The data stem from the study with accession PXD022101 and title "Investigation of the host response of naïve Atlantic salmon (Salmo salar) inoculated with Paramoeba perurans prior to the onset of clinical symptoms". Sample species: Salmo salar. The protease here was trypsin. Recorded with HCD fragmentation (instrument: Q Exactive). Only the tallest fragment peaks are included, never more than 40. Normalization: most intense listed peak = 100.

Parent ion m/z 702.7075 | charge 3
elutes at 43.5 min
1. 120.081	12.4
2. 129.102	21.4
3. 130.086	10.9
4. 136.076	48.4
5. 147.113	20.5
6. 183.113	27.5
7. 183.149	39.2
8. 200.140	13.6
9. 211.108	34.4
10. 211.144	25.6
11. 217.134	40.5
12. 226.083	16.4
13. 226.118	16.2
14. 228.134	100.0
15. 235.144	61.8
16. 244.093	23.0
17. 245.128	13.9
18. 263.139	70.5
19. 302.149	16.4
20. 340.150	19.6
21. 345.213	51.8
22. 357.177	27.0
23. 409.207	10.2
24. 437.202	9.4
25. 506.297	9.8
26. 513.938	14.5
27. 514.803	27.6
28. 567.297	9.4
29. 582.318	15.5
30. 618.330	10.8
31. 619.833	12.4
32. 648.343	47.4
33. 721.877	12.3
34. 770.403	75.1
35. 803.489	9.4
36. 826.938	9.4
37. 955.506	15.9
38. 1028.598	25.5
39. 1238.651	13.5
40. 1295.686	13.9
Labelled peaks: y1 at 147.113, y3 at 345.213, y5 at 618.330, y8 at 955.506, y11++ at 619.833, y12 at 1295.686, y12++ at 648.343, y13++ at 721.877, y14++ at 770.403, y15++ at 826.938, b2 at 228.134, b3 at 357.177, b12 at 1238.651, y1-H2O at 129.102, y1-NH3 at 130.086, b2-NH3 at 211.108, b3-NH3 at 340.150, b4-NH3 at 437.202, a2 at 200.140, internal-PL-CO at 183.149, internal-PL at 211.144, internal-PF-CO at 217.134, internal-NE-H2O at 226.083, internal-NE at 244.093, internal-PF at 245.128, internal-PFG at 302.149, immonium F at 120.081
Sequence: LNEPLPFGPSVSHLC[Carbamidomethyl]LPTK
Match probability: 99%
Formula: C96H152N24O27S
Calculated mass: 2105.0979 Da
Intensity explained: 67%
Bonds covered: 12 of 18
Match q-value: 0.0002
Observed mass: 2105.101 Da